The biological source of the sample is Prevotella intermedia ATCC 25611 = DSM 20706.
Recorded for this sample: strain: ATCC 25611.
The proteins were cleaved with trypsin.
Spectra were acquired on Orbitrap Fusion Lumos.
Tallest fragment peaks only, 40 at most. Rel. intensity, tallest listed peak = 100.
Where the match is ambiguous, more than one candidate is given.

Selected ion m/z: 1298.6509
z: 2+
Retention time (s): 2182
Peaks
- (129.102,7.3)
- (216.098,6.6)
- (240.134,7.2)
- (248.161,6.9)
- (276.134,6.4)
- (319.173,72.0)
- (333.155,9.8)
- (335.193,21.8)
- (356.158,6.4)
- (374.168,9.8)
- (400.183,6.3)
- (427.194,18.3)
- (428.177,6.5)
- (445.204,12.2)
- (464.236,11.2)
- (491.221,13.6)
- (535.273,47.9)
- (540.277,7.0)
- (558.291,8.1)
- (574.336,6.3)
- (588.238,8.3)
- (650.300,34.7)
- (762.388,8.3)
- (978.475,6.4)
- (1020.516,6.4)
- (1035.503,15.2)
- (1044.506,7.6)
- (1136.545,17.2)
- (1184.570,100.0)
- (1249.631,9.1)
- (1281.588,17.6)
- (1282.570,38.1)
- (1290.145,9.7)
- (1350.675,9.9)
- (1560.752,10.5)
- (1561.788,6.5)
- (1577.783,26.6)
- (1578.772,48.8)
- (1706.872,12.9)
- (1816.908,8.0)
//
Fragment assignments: 248.161 = y2 +TK; 335.193 = y3 +S; 464.236 = y4 +E; 535.273 = y5 +A; 650.300 = y6 +N[+0.9840]; 978.475 = y10; 1035.503 = y11 +G; 1136.545 = y12 +T; 1249.631 = y13 +I; 1350.675 = y14 +T; 1578.772 = y16 +PM; 1706.872 = y17 +K; 374.168 = b4; 445.204 = b5 +A; 558.291 = b6 +I; 129.102 = y1-H2O; 1560.752 = y16-H2O; 356.158 = b4-H2O; 427.194 = b5-H2O; 428.177 = b5-NH3; 540.277 = b6-H2O; 1816.908 = b19-NH3; 1290.145 = prec-NH3++; 216.098 = int TN; 276.134 = int FQ; 333.155 = int GFQ
Putative peptide: GTNTAIGFQKPMTITGGGTLN[+0.9840]AESTK [99%]
Modifications: deamidation on N21
Molecular formula: C110H182N30O40S
Theoretical neutral mass: 2595.2850 Da
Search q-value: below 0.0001
From protein: Peptidase (D2S45_08775, A0A425VMX0)
Location: 304-329
Protein's organism: Prevotella intermedia
Neutral mass: 2595.287 Da
Stretches of unproven order: G1-T4, G7-Q9, P11-M12, G17-L20, T25-K26